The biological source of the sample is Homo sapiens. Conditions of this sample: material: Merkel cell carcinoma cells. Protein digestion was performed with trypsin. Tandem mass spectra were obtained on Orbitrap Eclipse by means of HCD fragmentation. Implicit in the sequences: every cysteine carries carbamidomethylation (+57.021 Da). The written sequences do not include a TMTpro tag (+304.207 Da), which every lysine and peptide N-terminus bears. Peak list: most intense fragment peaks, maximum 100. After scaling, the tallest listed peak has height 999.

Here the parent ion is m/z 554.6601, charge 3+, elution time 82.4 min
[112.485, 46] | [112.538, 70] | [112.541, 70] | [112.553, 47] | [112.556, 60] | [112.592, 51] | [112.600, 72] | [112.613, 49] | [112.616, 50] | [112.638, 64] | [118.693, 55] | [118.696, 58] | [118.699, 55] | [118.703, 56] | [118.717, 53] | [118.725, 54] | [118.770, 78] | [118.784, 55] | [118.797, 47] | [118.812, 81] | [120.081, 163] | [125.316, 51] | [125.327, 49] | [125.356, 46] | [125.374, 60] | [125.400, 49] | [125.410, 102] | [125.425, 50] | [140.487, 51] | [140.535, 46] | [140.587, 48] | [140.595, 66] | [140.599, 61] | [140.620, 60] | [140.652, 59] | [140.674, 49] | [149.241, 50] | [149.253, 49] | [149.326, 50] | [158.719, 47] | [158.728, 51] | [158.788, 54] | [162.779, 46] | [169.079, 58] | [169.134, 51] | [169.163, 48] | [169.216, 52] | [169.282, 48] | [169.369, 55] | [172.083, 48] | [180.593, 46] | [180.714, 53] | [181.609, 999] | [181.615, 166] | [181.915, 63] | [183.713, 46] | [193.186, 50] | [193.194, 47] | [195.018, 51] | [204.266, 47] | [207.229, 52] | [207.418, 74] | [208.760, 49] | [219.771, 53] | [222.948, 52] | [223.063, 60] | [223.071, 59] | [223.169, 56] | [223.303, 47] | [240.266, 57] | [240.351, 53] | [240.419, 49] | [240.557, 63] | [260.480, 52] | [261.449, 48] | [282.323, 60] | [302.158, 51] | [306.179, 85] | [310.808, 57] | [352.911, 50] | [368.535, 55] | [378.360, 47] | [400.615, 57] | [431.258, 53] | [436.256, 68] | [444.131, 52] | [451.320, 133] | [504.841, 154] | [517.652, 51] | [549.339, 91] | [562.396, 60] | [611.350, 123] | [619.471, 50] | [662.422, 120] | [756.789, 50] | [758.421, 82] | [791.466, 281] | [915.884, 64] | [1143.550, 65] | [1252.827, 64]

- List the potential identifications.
    MLLELFCK (very strong)

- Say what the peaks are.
  451.320 y1
611.350 y2
306.179 y2^2
758.421 y3
436.256 b1
549.339 b2
662.422 b3
791.466 b4
120.081 F immonium

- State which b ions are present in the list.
  b1, b2, b3 and b4.

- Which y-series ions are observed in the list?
  y1, y2 and y3.